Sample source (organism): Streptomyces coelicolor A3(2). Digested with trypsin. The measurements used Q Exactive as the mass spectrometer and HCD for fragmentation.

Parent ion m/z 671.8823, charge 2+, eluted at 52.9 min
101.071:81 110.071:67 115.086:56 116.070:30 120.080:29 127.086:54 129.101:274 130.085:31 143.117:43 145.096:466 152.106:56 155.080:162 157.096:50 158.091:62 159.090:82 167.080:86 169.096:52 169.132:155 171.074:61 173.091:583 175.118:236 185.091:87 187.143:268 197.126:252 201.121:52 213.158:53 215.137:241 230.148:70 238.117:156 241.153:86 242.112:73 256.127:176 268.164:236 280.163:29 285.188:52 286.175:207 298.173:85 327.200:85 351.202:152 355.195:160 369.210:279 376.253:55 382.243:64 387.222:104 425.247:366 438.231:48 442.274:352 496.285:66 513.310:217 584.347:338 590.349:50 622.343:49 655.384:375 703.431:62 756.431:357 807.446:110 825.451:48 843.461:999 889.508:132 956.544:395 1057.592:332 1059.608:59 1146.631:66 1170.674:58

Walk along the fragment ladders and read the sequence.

With m/z 671.8823 and charge 2+, the precursor has a neutral mass of 1341.750 Da.

y series, read from the C-terminus, beginning at water plus a proton (19.018):
y1 175.118: +156.100 = R
y? 442.274: +267.156 = a gap that this step does not resolve
y? 513.310: +71.036 = A
y? 584.347: +71.037 = A
y? 655.384: +71.037 = A
y? 756.431: +101.047 = T
y? 843.461: +87.030 = S
y? 956.544: +113.083 = L/I
y? 1057.592: +101.048 = T
y? 1170.674: +113.082 = L/I
MH+ - last y ion: 172.08 = a gap, perhaps A + T

b series, reading in from the N-terminus, initial value a proton (1.007):
b2 173.091: +172.084 = a gap, perhaps A + T
b3 286.175: +113.084 = L/I
b4 387.222: +101.047 = T

What the steps support is [172.084]LTLSTAAA[267.156]R; they leave the rest open. Each L may be isoleucine.

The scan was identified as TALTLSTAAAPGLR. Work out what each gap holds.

172.084 Da is TA, whose residues add up to 172.085.
267.156 Da is PGL, whose residues add up to 267.158.
Whole peptide: calculated 1341.762 Da, measured 1341.750.

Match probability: 99%
Fragment assignments: 145.096 (a2); 155.080 (b2-H2O); 158.091 (y1-NH3); 169.096 (internal-AP); 173.091 (b2); 175.118 (y1); 187.143 (internal-LT-CO); 197.126 (internal-LT-H2O); 201.121 (internal-LS); 215.137 (internal-LT); 268.164 (b3-H2O); 286.175 (b3); 369.210 (b4-H2O); 387.222 (b4); 425.247 (y4-NH3); 442.274 (y4); 496.285 (y5-NH3); 513.310 (y5); 584.347 (y6); 655.384 (y7); 756.431 (y8); 825.451 (y9-H2O); 843.461 (y9); 956.544 (y10); 1057.592 (y11); 1170.674 (y12)